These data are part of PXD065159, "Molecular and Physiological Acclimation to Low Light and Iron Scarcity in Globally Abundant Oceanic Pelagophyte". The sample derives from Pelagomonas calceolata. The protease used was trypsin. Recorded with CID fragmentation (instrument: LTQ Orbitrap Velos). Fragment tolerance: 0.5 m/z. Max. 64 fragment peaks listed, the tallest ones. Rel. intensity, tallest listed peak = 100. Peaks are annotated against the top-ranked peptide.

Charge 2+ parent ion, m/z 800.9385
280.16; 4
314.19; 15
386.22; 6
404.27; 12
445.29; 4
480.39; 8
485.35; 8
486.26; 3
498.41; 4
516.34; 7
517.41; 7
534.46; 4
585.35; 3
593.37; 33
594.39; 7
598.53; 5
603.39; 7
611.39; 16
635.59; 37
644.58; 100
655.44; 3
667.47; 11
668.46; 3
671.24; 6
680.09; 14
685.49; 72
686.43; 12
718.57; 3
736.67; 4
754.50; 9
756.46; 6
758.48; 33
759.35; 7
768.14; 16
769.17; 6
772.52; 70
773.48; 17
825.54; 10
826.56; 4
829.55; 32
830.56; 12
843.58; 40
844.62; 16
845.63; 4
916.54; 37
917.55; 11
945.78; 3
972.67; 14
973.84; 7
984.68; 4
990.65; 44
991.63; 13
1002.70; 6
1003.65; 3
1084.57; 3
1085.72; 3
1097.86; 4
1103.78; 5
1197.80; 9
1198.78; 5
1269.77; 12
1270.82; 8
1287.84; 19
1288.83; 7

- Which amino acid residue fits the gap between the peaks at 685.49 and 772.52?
  A residue mass of 87.03, that of serine (S), matches the observed gap of 87.03.

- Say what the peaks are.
  644.58  y13++
685.49  y7
772.52  y8
990.65  y10
843.58  y9
916.54  b9
635.59  y13-H2O++
593.37  b6-H2O
758.48  b7
829.55  b8
1287.84  y13
773.48  y8 iso1
844.62  y9 iso1
611.39  b6
314.19  b3
972.67  y10-H2O
680.09  y14++
991.63  y10 iso1
404.27  y4
686.43  y7 iso1
1269.77  y13-H2O
830.56  b8 iso1
917.55  b9 iso1
667.47  y7-H2O
825.54  y9-H2O
1197.80  b12
754.50  y8-H2O
480.39  b5-H2O
1270.82  y13-H2O iso1
1288.83  y13 iso1
759.35  b7 iso1
517.41  y5
973.84  y10-H2O iso1
386.22  y4-H2O
1198.78  b12 iso1
1103.78  y11
736.67  y15++
498.41  b5
1084.57  b11

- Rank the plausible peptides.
  1) [Acetyl]-SLAPSLFASPALGTAR	very strong, 99%

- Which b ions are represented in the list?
  b3, b5, b6, b7, b8, b9, b11 and b12.